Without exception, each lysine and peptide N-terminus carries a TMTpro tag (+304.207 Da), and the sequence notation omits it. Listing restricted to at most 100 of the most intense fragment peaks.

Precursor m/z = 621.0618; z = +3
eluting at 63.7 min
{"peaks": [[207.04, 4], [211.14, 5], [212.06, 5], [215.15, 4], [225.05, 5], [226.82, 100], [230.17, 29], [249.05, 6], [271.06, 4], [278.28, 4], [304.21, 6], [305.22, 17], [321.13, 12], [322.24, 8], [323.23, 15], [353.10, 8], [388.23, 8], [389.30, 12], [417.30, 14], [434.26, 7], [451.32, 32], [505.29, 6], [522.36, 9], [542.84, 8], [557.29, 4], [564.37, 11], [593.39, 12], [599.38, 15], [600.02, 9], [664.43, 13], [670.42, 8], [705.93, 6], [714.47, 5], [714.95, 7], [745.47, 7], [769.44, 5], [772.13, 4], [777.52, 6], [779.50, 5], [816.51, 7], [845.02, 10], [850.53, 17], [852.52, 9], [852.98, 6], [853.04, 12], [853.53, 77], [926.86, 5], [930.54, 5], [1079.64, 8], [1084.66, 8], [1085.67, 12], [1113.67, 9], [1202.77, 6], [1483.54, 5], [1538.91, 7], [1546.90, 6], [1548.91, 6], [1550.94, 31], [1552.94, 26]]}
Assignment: EAFKLAAAK
P(correct): 99%
Elemental formula: C68[13C]21H148N14[15N]6O21; Theoretical neutral mass: 1860.1655 Da; Precursor mass error: -1.0 ppm; Intensity explained: 21%; Backbone bonds with an ion: 7 of 8; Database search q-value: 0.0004
Matched peaks: intact tag 305.22; b1 434.26; y1 451.32; b2 505.29; y2 522.36; b4++ 542.84; y3 593.39; b5++ 599.38; y4 664.43; b7++ 670.42; b8++ 705.93; y8++ 714.47; y5 777.52; b4 1084.66

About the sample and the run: Digestion: trypsin. Instrument | Orbitrap Fusion Lumos.